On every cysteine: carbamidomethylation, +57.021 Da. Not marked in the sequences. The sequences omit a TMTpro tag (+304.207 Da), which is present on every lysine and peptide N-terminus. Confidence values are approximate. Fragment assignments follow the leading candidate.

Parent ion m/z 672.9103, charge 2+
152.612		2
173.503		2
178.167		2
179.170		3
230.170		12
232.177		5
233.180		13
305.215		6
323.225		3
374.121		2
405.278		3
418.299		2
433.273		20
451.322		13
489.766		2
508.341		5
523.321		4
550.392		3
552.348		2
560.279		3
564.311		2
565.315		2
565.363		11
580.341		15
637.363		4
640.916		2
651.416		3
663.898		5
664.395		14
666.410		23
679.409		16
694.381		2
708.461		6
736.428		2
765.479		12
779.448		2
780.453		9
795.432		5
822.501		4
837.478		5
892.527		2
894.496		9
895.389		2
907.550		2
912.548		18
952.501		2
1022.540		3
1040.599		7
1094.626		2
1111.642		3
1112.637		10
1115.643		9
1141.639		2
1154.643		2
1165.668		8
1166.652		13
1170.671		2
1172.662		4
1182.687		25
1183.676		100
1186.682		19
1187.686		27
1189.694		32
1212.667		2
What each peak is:
- 666.410: y4
- 433.273: b1
- 912.548: y6
- 679.409: b3
- 580.341: b2
- 664.395: prec-NH3^2
- 451.322: y1
- 765.479: y5
- 565.363: y3
- 894.496: b6
- 780.453: b4
- 305.215: cleaved tag
- 508.341: y2
- 837.478: b5
- 405.278: a1
- 651.416: a3
- 552.348: a2
Proposed sequence: QFVTGGK (0.99)
Modifications: only the fixed ones; Chemical formula: C49[13C]14H103N11[15N]4O16; Backbone bonds with an ion: 6 of 6; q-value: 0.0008

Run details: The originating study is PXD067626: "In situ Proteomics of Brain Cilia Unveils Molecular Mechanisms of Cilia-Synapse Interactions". Sample source (organism): Mus musculus. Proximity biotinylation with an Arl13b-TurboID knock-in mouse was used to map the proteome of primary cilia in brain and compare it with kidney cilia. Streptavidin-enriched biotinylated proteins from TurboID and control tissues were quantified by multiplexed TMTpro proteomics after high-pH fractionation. Sample details: extract: streptavidin-enriched biotinylated proteins; fraction: fraction 9. The peptides come from proteins digested with trypsin. Peptide fragmentation: HCD.